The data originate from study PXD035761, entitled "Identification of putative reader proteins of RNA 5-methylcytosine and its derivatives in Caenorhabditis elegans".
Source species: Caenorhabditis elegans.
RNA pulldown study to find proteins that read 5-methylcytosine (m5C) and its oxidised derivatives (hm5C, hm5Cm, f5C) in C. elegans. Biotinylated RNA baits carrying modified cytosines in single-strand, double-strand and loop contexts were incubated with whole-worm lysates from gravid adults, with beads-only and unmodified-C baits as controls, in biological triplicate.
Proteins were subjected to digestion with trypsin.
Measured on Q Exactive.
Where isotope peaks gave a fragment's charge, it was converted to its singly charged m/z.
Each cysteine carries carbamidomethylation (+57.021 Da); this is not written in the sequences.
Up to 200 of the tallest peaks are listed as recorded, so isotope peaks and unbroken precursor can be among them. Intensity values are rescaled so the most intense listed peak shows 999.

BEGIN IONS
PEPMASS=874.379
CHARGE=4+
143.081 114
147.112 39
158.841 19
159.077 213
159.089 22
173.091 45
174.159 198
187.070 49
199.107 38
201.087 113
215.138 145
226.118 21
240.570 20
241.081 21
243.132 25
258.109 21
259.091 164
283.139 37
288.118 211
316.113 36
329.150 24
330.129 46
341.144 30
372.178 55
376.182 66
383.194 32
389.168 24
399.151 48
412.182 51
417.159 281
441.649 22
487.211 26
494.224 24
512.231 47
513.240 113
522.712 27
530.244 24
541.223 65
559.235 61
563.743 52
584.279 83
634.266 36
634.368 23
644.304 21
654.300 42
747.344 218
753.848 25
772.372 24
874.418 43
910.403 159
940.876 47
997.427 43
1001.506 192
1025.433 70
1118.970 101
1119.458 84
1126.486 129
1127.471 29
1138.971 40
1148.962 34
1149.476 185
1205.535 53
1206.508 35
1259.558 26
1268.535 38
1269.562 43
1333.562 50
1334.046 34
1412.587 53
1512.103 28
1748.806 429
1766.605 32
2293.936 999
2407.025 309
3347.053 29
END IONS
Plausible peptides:
1. AATGEEISAEELGGADLHCGES(+27.99)GVTDYYAHNDK	80%
Measured neutral mass: 3493.487 Da
Peak identities: 147.11 is y1; 376.18 is y3; 513.24 is y4; 584.28 is y5; 747.34 is y6; 910.40 is y7; 1025.43 is y8; 1126.49 is y9; 563.74 is y9++; 940.88 is y16++; 997.43 is y17++; 1118.97 is y20++; 2293.94 is y21; 2407.03 is y22; 1268.54 is y23++; 143.08 is b2; 559.24 is b6; 226.12 is b3-H2O; 283.14 is b4-H2O; 412.18 is b5-H2O; 541.22 is b6-H2O; 159.08 is internal TG; 173.09 is internal AT; 187.07 is internal GE; 201.09 is internal AE; 215.14 is internal EI-CO; 241.08 is internal EE-H2O; 243.13 is internal EI; 259.09 is internal EE; 288.12 is internal TGE; 316.11 is internal GEE; 330.13 is internal AEE; 372.18 is internal EEI; 417.16 is internal TGEE